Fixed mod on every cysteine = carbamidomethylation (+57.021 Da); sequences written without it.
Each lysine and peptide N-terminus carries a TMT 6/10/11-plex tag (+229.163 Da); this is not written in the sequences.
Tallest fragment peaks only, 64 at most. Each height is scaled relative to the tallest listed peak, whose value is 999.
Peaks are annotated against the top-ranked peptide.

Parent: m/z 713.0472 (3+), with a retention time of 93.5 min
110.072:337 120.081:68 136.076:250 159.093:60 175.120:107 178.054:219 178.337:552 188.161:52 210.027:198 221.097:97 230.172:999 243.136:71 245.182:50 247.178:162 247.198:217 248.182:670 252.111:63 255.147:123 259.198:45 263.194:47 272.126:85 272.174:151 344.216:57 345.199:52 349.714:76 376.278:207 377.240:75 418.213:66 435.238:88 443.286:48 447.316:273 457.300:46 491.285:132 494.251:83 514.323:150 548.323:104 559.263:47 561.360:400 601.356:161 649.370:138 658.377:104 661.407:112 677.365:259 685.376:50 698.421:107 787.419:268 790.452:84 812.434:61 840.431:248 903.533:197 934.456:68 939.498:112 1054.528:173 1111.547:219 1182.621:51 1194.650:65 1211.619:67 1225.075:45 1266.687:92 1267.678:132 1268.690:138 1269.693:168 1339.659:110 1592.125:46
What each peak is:
175.120 y1
272.174 y2
435.238 y3
548.323 y4
661.407 y5
790.452 y6
903.533 y7
344.216 b1
443.286 b2
514.323 b3
601.356 b4
658.377 b5
787.419 b6
934.456 b7
255.147 y2-NH3
418.213 y3-NH3
136.076 imm Y
230.172 tag ion
Potential peptides:
  NVASGEM[Oxidation]NSVLEILYPR - highly likely
Mods: oxidation on M7
Formula: C90[13C]4H154N23[15N]O30S
Cleavages seen: 14 of 16
From protein: Cartilage acidic protein 1 (CRTAC1, Q9NQ79)
Taxon: Homo sapiens
Measured neutral mass: 2136.120 Da
Residues whose order the peaks leave open: N8-V10

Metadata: Species listed for the study: Homo sapiens and Rattus norvegicus. The protease used was trypsin. Fragmentation: HCD; instrument: Orbitrap Fusion Lumos.